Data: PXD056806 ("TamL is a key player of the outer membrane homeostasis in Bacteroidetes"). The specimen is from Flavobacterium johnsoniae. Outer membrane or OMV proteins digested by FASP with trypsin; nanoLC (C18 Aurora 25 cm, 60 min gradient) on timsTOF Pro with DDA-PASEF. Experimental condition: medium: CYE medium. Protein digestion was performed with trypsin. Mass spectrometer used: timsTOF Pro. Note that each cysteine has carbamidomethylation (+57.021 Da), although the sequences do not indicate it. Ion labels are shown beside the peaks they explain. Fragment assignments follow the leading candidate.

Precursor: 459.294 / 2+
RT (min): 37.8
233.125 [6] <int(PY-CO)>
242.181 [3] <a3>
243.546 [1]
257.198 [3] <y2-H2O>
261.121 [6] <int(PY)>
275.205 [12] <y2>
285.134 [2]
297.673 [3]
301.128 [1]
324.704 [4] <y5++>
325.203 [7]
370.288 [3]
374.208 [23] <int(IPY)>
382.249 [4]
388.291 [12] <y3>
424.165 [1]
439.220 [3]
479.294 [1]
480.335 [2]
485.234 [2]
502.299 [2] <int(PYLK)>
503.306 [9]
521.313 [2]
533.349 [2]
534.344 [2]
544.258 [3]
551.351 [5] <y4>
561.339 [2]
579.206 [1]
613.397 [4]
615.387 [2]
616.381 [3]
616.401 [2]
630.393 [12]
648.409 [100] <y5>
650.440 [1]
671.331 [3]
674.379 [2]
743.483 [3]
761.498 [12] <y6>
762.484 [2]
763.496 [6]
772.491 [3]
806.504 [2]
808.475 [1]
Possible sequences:
1) GVIPYLKK (0.99)
Mods: none
Formula: C45H76N10O10
Intensity explained: 66%
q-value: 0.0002
Observed mass: 916.573 Da
Order not shown by the fragments: G1-V2